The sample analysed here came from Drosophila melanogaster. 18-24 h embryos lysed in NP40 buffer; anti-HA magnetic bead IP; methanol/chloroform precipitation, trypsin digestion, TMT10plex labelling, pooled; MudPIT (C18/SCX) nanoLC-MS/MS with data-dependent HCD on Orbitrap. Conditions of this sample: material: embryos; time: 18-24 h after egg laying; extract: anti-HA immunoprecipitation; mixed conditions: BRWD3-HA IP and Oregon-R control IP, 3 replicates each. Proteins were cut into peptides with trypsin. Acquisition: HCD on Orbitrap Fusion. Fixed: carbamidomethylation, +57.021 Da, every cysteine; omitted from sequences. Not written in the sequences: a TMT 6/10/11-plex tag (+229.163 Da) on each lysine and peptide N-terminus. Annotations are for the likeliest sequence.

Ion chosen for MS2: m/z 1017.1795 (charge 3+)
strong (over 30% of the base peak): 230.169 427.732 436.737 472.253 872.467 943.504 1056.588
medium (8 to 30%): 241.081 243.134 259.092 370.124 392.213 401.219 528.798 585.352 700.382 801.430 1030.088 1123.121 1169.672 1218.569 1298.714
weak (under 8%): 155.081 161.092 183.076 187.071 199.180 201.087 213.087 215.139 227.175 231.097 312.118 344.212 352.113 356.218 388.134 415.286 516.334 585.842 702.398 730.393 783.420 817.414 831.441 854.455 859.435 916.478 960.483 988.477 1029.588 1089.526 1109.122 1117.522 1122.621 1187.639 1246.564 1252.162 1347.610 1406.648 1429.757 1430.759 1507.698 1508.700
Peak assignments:
943.504	b7
1056.588	b8
230.169	tag ion
872.467	b6
700.382	b4
241.081	int EE-H2O
259.092	int EE
801.430	b5
1030.088	b15^2 13C
1298.714	b10
1169.672	b9
243.134	int IE
585.352	b3
370.124	int EEE-H2O
1123.121	b17^2 13C
1029.588	b15^2
783.420	b5-H2O
161.092	y2
388.134	int EEE
1406.648	y11
227.175	int LI
231.097	int EE-CO
344.212	b1
988.477	y16-H2O^2
199.180	int LI-CO
215.139	int LT
1430.759	b11 13C
201.087	int EA
516.334	int TGK
183.076	int EA-H2O
1508.700	y12 13C
1507.698	y12
187.071	int GE
1429.757	b11
415.286	int GK
356.218	int LIE
1122.621	b17^2
854.455	b6-H2O
Peptide call: NQIDTAALIEMLTGKGEEEEEEAA
How sure: confident
Alternative assignments: n/a
Formula: C123[13C]8H215N29[15N]2O49S
Monoisotopic mass: 3048.5215 Da
Share of listed intensity explained: 66%
Precursor neutral mass: 3048.517 Da